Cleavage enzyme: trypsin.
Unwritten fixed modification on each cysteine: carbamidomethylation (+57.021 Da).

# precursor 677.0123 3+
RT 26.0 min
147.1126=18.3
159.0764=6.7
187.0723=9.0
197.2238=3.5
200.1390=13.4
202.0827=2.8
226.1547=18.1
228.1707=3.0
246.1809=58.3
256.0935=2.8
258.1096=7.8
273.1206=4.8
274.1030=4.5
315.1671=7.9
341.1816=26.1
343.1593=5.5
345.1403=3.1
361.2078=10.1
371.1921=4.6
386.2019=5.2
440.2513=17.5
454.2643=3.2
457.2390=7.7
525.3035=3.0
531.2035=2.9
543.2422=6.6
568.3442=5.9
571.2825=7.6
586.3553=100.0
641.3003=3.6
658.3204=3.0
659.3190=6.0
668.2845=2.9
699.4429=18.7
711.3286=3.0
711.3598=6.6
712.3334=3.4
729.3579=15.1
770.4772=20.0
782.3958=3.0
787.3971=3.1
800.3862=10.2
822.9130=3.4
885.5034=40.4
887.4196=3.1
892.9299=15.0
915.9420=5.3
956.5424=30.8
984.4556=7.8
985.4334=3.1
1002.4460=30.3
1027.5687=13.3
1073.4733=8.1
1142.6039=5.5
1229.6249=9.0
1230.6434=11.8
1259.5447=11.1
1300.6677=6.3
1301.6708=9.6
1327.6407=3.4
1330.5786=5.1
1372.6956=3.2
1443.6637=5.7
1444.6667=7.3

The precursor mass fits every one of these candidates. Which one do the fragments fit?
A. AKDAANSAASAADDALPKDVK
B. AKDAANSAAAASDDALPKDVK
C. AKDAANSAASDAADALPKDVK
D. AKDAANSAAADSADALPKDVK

Which one? C, AKDAANSAASDAADALPKDVK. b and y ions matched to peaks: 22 for A, 20 for B, 26 for C and 22 for D.

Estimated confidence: almost certain
Fragment annotation: y_1 = 147.1126; internal SA = 159.0764; internal DA = 187.0723; b_2 = 200.1390; internal NS = 202.0827; internal PK = 226.1547; y_2-H2O = 228.1707; y_2 = 246.1809; internal ASD-H2O = 256.0935; internal DAA = 258.1096; internal ANS = 273.1206; internal ASD = 274.1030; b_3 = 315.1671; internal PKD = 341.1816; internal AASD = 345.1403; y_3 = 361.2078; internal ADAL = 371.1921; b_4 = 386.2019; internal PKDV = 440.2513; internal LPKD = 454.2643; b_5 = 457.2390; y_5-H2O = 568.3442; b_6 = 571.2825; y_5 = 586.3553; b_7 = 658.3204; y_6 = 699.4429; b_8-NH3 = 712.3334; b_8 = 729.3579; y_7 = 770.4772; b_9 = 800.3862; y_8 = 885.5034; b_10 = 887.4196; y_9 = 956.5424; b_11-NH3 = 985.4334; b_11 = 1002.4460; y_10 = 1027.5687; b_12 = 1073.4733; y_11 = 1142.6039; y_12 = 1229.6249; b_14 = 1259.5447; y_13 = 1300.6677; y_13 iso1 = 1301.6708; b_15 = 1330.5786; b_16 = 1443.6637; b_16 iso1 = 1444.6667